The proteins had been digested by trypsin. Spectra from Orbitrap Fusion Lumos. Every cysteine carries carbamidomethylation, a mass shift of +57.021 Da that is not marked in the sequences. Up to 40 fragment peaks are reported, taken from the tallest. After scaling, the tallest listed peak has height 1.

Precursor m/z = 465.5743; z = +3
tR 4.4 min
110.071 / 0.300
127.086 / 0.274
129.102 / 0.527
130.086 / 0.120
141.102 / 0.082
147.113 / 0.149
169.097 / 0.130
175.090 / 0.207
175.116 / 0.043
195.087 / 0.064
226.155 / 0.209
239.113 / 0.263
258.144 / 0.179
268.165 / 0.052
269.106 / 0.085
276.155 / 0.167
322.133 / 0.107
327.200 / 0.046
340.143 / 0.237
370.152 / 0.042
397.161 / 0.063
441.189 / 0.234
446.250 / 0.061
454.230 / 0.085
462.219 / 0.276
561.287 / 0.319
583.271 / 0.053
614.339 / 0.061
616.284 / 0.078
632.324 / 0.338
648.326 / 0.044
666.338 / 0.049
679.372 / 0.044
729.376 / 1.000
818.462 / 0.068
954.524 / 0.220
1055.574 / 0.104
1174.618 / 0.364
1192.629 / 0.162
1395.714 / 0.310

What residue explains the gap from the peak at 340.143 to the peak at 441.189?
The match is threonine (T): gap 101.046, residue mass 101.048.

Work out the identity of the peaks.
729.376 y7, 129.102 y1-H2O, 1174.618 y11-H2O, 632.324 y6, 561.287 y5, 110.071 imm H, 462.219 y4, 239.113 internal HT, 340.143 b3, 441.189 b4, 954.524 y9, 226.155 internal PK, 175.090 a2, 258.144 y2-H2O, 276.155 y2, 1192.629 y11, 147.113 y1, 169.097 internal PA, 130.086 y1-NH3, 322.133 b3-H2O, 1055.574 y10, 454.230 internal PAVGE, 269.106 internal MH, 141.102 internal PA-CO, 583.271 internal PAVGEE, 268.165 internal PAV, 666.338 b6, 327.200 internal TPK, 648.326 b6-H2O, 370.152 internal MHT

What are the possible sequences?
AMHTPKPAVGEEK
Conf.: 0.99